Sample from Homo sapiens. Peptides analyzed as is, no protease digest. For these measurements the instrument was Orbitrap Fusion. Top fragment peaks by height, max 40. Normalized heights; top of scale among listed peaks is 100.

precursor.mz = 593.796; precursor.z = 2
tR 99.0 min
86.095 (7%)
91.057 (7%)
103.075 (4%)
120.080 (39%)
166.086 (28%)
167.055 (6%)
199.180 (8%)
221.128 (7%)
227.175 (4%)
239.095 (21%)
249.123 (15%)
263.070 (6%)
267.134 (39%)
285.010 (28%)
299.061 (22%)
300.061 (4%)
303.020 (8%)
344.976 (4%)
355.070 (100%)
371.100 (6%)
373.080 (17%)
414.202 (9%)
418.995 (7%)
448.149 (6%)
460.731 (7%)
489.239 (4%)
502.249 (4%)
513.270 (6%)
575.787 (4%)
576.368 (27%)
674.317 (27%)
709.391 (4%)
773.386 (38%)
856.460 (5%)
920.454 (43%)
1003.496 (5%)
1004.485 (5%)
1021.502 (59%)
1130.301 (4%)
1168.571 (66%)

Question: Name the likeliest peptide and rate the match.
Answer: LLM[+15.9949]DGQVFTF - high, 99%

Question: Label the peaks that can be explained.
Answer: {"y1": 166.086, "y2": 267.134, "y3": 414.202, "y4": 513.270, "b2": 227.175, "b4": 489.239, "b6": 674.317, "b7": 773.386, "b8": 920.454, "b9": 1021.502, "y2-H2O": 249.123, "b7-CH4SO": 709.391, "b8-CH4SO": 856.460, "b9-H2O": 1003.496, "a2": 199.180, "int(M[+15.9949]D)": 263.070, "int(M[+15.9949]DGQ)": 448.149, "imm. L/I": 86.095, "imm. F": 120.080}

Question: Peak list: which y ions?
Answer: y1, y2, y3 and y4.

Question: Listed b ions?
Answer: b2, b4, b6, b7, b8 and b9.

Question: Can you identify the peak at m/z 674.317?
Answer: The peak at m/z 674.317 is assigned to b6, which represents the first 6 residues (LLMDGQ), charge 1+.